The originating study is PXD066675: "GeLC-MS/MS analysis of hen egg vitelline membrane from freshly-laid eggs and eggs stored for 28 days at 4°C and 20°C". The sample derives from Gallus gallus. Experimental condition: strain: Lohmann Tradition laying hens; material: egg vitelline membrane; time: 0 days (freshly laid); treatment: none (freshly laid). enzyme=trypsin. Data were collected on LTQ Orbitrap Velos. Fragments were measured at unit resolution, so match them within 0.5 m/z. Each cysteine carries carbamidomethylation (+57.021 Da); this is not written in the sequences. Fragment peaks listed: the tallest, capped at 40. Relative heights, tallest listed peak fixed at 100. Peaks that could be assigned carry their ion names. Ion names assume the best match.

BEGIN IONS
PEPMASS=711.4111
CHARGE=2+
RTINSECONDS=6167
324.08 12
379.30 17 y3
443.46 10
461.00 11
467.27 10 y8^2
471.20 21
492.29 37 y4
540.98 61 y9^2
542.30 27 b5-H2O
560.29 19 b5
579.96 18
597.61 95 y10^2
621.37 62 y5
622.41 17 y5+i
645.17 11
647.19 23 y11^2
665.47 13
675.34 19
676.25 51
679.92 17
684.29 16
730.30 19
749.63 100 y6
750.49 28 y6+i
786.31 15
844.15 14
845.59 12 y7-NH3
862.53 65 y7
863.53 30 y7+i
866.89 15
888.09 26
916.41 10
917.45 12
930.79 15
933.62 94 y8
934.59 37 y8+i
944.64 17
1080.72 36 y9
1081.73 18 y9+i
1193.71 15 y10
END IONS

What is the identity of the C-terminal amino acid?
That is arginine (R).

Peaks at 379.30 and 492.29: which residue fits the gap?
With a residue mass of 113.08, leucine or isoleucine (L/I) matches the gap of 112.99.

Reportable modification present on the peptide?
No, nothing to report.

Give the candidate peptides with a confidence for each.
EVLFAIKELGFR
Match confidence: 99%